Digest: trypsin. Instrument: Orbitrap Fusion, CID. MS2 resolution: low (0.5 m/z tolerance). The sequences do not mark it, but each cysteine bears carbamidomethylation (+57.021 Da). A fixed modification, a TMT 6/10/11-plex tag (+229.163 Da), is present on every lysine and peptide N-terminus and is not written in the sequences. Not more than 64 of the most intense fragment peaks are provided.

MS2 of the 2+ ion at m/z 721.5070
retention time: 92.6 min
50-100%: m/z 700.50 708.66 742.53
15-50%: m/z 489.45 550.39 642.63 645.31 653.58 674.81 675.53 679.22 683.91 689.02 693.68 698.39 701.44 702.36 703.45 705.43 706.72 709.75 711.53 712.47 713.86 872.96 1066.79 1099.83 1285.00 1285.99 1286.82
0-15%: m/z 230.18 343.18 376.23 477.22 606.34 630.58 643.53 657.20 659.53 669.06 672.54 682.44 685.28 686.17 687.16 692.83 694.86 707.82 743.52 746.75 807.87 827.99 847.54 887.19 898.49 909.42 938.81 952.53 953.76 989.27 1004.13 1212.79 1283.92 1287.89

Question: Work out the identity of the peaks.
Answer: 376.23: y1; 489.45: y2; 742.53: y5; 1099.83: y6; 550.39: y6(2+); 343.18: b1; 700.50: b2; 953.76: b5; 1066.79: b6; 682.44: b2-H2O; 672.54: a2; 712.47: parent-H2O(2+); 701.44: b2 M+1; 743.52: y5 M+1

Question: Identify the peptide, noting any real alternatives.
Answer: LKPGVIK, 90%

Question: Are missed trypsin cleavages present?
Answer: No missed cleavages.

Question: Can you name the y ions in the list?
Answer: y1, y2, y5 and y6.